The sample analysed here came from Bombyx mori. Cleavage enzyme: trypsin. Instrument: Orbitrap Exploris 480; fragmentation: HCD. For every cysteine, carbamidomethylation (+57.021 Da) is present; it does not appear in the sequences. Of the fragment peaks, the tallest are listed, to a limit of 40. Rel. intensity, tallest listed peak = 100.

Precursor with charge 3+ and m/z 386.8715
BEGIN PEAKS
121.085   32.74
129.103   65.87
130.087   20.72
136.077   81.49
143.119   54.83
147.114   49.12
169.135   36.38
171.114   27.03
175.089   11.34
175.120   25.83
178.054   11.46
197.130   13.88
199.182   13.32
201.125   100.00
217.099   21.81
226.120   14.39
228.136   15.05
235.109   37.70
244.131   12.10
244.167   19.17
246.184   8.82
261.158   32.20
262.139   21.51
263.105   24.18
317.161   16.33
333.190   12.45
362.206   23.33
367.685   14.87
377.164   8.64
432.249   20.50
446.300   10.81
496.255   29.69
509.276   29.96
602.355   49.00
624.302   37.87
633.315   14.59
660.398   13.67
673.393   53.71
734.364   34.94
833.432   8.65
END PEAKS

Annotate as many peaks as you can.
y1 (175.120), y3 (333.190), y4 (496.255), y5 (633.315), y5++ (317.161), y6 (734.364), y6++ (367.685), y7 (833.432), a2 (201.125), immonium Y (136.077)

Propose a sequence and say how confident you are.
DLPVTHYSAR, almost certain

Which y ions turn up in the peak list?
y1, y3, y4, y5, y6 and y7.

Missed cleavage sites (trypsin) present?
Missed cleavages: none.